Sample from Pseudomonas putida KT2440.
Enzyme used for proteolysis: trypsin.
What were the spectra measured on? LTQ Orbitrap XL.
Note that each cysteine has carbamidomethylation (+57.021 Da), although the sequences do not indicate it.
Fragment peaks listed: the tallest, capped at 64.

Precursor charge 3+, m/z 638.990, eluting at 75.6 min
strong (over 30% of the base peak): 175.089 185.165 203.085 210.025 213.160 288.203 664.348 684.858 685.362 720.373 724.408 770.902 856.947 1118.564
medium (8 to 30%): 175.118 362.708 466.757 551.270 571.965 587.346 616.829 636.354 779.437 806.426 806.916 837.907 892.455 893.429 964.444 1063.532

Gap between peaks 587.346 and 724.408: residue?
The gap comes to 137.062. The residue that fits is histidine (H), residue mass 137.059.

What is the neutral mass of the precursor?
1913.948 Da, which is the difference m/z − 1.00728 multiplied by 3.

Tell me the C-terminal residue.
R (arginine).

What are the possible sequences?
MATATAHLADHAHVAEIR (firm)

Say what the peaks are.
175.09 -> a2, 175.12 -> y1, 203.09 -> b2, 288.20 -> y2, 362.71 -> y6++, 466.76 -> y8++, 551.27 -> y10-NH3++, 587.35 -> y5, 684.86 -> y12++, 685.36 -> y12++ isotope, 720.37 -> y13++, 724.41 -> y6, 770.90 -> y14++, 806.43 -> y15++, 856.95 -> y16++, 892.46 -> y17++, 1118.56 -> y10